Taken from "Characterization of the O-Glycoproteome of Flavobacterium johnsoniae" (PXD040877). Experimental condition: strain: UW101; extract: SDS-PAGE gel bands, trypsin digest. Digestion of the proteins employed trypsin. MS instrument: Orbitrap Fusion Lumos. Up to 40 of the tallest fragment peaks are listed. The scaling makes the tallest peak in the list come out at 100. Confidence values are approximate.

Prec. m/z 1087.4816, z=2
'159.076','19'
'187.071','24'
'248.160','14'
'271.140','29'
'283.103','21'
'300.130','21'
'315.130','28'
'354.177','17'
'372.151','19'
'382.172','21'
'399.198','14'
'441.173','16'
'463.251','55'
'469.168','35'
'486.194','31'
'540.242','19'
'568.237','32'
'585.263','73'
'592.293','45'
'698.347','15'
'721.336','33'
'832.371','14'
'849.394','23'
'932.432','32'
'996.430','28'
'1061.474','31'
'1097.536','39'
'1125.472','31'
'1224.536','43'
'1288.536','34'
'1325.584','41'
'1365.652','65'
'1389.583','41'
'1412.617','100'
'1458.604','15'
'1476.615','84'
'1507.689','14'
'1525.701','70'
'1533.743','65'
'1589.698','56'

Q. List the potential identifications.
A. DAQGNVLSTYEM[+15.9949]QEEGGTTK (almost certain)

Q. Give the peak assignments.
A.
a2: 159.076
b2: 187.071
y2: 248.160
int. GNV: 271.140
int. QGN: 300.130
b3: 315.130
b4: 372.151
int. QGNV: 399.198
y5: 463.251
b5-NH3: 469.168
b5: 486.194
b6-NH3: 568.237
b6: 585.263
y6: 592.293
b7: 698.347
y7: 721.336
y8-NH3: 832.371
y8: 849.394
y9-CH4SO: 932.432
y9: 996.430
y10-CH4SO: 1061.474
y10: 1125.472
y11-CH4SO: 1224.536
y11: 1288.536
y12-CH4SO: 1325.584
y12: 1389.583
y13-CH4SO: 1412.617
y13-H2O: 1458.604
y13: 1476.615
y14-CH4SO: 1525.701
y14: 1589.698

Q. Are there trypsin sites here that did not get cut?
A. Count: 0.

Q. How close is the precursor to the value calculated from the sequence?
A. From the calculated m/z, 1087.4813, an error of +0.2 ppm follows.